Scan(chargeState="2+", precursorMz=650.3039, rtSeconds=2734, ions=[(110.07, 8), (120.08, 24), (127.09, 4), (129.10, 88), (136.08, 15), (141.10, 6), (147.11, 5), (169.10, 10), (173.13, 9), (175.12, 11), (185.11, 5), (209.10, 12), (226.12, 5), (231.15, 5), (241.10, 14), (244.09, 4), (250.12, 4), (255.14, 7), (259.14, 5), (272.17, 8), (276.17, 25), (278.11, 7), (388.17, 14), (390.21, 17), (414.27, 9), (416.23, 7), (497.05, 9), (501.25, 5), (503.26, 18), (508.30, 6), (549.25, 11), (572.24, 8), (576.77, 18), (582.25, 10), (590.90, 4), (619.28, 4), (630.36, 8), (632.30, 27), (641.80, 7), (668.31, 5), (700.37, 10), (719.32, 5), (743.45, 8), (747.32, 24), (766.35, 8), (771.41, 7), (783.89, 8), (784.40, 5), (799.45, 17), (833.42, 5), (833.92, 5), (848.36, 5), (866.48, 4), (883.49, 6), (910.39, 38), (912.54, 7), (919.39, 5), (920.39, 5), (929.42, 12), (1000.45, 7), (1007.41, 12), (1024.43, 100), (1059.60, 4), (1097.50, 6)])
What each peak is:
y_1 +R	175.12
y_2 +P	272.17
y_4 +GS	416.23
y_5 +S	503.26
y_6 +E	632.30
y_7 +D	747.32
y_8 +Y	910.39
y_9 +N	1024.43
y_10++ +K	576.77
b_2 +FK	276.17
b_3 +N	390.21
b_5 +YD	668.31
y_2-NH3	255.14
y_9-NH3	1007.41
b_2-NH3	259.14
p-NH3++	641.80
int NY-CO	250.12
int NY	278.11
imm(F)	120.08
imm(Y)	136.08
Possible sequences:
  FKNYDESGSPR (0.99)
Modified residues: none
Chemical formula: C56H82N16O20
Calculated mass: 1298.5891 Da
Precursor mass error: +3.2 ppm
Stretches of unproven order: G8-S9

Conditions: Sampled organism(s): Homo sapiens. The fragments were produced by HCD.